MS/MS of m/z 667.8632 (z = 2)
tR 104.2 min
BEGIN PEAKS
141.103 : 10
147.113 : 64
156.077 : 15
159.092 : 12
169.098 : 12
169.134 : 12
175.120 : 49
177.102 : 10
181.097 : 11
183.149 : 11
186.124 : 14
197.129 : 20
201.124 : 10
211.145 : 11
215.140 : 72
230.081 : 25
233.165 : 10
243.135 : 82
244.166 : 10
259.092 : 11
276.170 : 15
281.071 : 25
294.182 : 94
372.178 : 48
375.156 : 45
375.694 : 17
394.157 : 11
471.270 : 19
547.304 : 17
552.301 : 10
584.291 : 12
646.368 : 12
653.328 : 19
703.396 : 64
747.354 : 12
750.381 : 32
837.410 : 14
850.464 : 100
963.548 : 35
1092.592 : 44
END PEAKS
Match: LEEIFGVQMLR, 99%
Modified residues: none; Chemical formula: C60H99N15O17S; Mass error: +4.1 ppm; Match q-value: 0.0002; Source protein: Uncharacterized protein (A0A8R1WMA7); Position in protein: 622-632; Precursor neutral mass: 1333.712 Da
Annotated peaks:
- y7, 850.464
- b2, 243.135
- a2, 215.140
- y6, 703.396
- y1, 175.120
- b3, 372.178
- y9, 1092.592
- y8, 963.548
- y4, 547.304
- y5, 646.368
- internal EE, 259.092

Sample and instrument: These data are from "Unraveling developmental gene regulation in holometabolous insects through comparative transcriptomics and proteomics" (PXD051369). The sample under study is from Bombyx mori. Sample conditions: material: whole animal; time: pupa, day 3 post-pupation; stage: pupa. Cleaved with trypsin. Run on Orbitrap Exploris 480, fragmented with HCD.